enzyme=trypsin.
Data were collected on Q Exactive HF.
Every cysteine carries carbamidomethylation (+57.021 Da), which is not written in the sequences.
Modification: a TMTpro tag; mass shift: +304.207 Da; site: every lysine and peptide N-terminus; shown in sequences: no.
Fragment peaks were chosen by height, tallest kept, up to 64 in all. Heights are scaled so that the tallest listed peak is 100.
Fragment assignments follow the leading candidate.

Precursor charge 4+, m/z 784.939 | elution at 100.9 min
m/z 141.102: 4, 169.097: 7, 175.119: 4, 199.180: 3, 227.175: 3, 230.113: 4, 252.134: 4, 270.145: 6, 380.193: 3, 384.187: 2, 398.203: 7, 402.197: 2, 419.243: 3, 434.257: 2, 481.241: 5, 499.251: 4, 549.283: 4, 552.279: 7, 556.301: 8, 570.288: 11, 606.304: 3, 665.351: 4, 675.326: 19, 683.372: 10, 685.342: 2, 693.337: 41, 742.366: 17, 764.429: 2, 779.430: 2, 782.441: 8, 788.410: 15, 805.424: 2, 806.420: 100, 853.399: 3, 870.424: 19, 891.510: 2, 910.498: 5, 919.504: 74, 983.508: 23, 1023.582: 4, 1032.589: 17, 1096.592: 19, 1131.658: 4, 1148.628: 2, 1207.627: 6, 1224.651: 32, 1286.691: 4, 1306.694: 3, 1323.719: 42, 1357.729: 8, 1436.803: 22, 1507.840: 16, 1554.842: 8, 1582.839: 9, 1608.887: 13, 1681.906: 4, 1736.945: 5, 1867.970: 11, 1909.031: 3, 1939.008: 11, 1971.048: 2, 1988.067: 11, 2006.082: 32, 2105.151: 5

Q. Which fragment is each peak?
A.
ion	m/z
y1 +R	175.119
y3 +ML	419.243
y4 +H	556.301
y5 +E	685.342
y6 +G	742.366
y7 +Q	870.424
y8 +L	983.508
y9 +L	1096.592
y10 +Q	1224.651
y11 +V	1323.719
y12 +I	1436.803
y13 +A	1507.840
y14 +T	1608.887
y15 +Q	1736.945
y17 +AT	1909.031
y18 +P	2006.082
y19 +V	2105.151
b1 +E	434.257
b2 +D	549.283
b3 +G	606.304
b4 +S	693.337
b5 +I	806.420
b6 +I	919.504
b7 +I	1032.589
b8 +V	1131.658
y4-NH3++	270.145
y7-NH3	853.399
y10-NH3	1207.627
y11-NH3	1306.694
y16-H2O++	910.498
y18-H2O	1988.067
b4-H2O	675.326
b5-H2O	788.410
a6	891.510
internal PA-CO	141.102
internal PA	169.097
internal II-CO	199.180
internal II	227.175
internal TQ	230.113
internal PATQ	398.203
internal ATQT	402.197
internal PATQT	499.251
internal PATQTA	570.288

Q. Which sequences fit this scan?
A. EDGSIIIVPATQTAIVQLLQGEHMLR
Certainty: 0.99

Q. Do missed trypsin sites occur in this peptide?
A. Missed sites: 0.